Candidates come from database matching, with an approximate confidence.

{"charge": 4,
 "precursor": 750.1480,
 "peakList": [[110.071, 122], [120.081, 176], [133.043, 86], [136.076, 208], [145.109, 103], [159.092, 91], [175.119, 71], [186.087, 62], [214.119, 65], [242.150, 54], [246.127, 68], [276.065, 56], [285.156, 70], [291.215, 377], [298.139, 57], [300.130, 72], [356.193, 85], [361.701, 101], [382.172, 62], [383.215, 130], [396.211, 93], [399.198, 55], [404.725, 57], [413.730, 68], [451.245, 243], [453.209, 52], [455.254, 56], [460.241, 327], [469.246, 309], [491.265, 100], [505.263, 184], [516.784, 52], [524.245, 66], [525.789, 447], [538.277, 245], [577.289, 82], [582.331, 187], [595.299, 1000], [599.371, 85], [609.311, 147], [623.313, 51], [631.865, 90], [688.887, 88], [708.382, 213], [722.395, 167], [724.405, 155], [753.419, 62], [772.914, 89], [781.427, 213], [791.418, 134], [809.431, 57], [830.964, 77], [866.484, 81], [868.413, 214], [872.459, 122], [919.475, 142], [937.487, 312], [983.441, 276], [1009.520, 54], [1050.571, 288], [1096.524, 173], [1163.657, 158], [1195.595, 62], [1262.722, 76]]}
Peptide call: (itraq4)-HTPELSQLIVNAGGVAAVIDC(cam)IGSC(cam)K(itraq4)
Conf.: 0.99
Elemental formula: C123[13C]6H217N35[15N]2O40S2 | Matched intensity: 80% | Cleavages seen: 22 of 25 | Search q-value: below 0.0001 | Protein match: Sperm-associated antigen 6 (Spag6, Q9JLI7) | Protein positions: 281-306 | Species: Mus musculus | Stretches of unproven order: H1-T2, P3-E4
Labelled peaks: immonium H 110.071, immonium C(cam) 133.043, tag ion 145.109, NA internal 186.087, VN internal 214.119, QL internal 242.150, DC(cam) internal 276.065, VNA internal 285.156, y1 291.215, NAGG internal 300.130, b5^2 361.701, b2 383.215, b6-H2O^2 396.211, y2 451.245, b7-H2O^2 460.241, b7^2 469.246, b8-H2O^2 516.784, b8^2 525.789, y3 538.277, y4-H2O 577.289, b9^2 582.331, y4 595.299, b4 609.311, b10^2 631.865, b11^2 688.887, y5 708.382, b5 722.395, b12^2 724.405, b14-NH3^2 772.914, b14^2 781.427, b6-H2O 791.418, b6 809.431, b15^2 830.964, b16^2 866.484, y6 868.413, b7-H2O 919.475, b7 937.487, y7 983.441, b8 1050.571, y8 1096.524, b9 1163.657, y9 1195.595, b10 1262.722

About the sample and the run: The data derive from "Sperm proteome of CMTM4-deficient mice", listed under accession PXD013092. Sample species: Mus musculus. Experimental condition: material: sperm; itraq mix: Cmtm4 knockout and wild type. Digest: trypsin. Spectra from Q Exactive.